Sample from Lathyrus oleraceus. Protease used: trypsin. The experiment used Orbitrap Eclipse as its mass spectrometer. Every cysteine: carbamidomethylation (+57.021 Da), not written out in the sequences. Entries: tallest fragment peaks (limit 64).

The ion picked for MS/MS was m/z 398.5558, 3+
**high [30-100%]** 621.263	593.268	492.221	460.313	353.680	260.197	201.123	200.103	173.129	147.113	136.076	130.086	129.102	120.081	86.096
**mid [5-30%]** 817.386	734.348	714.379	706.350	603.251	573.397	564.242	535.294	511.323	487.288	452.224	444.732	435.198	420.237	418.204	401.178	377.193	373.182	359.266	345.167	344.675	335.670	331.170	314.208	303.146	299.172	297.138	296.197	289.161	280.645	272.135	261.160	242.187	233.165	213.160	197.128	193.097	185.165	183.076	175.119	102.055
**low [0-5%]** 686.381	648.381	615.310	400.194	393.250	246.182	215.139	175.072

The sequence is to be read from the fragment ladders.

A precursor at m/z 398.5558 with charge 3+ means a neutral mass of 1192.646 Da.

Here is the y series, read from the C-terminus and starting from water plus a proton (19.018):
y1 147.113: +128.095 = K
y2 260.197: +113.084 = L/I
y3 359.266: +99.069 = V
y4 460.313: +101.047 = T
y5 573.397: +113.084 = L/I
Going from the last y ion to the whole peptide (MH+): 620.26 = an open gap

With a proton (1.007) as the starting point, the b ladder from the N-terminus reads:
b(n) 377.193: +376.186 = an open gap
b(n) 492.221: +115.028 = D
b(n) 621.263: +129.042 = E
b(n) 734.348: +113.085 = L/I

The steps fix [gap 376.186]DELTVLK, where a mass stands for residues that they leave open. L stands for leucine or isoleucine, which have the same mass.

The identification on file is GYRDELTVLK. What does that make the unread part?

376.186 = GYR (calculated 376.186)
Its calculated mass is 1192.645 Da, and the precursor gives 1192.646.

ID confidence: 99%
Marked peaks:
m/z 86.096: immonium L/I
m/z 102.055: immonium E
m/z 129.102: y1-H2O
m/z 130.086: y1-NH3
m/z 136.076: immonium Y
m/z 147.113: y1
m/z 173.129: int(TV-CO)
m/z 185.165: int(VL-CO)
m/z 193.097: a2
m/z 197.128: int(LT-H2O)
m/z 201.123: int(TV)
m/z 213.160: int(VL)
m/z 215.139: int(LT)
m/z 242.187: y2-H2O
m/z 260.197: y2
m/z 272.135: int(RD)
m/z 296.197: int(LTV-H2O)
m/z 314.208: int(LTV)
m/z 359.266: y3
m/z 377.193: b3
m/z 401.178: int(RDE)
m/z 418.204: b7^2
m/z 435.198: int(YRD)
m/z 460.313: y4
m/z 487.288: y8^2
m/z 492.221: b4
m/z 564.242: int(YRDE)
m/z 573.397: y5
m/z 593.268: a5
m/z 603.251: b5-H2O
m/z 621.263: b5
m/z 706.350: a6
m/z 734.348: b6
m/z 817.386: b7-H2O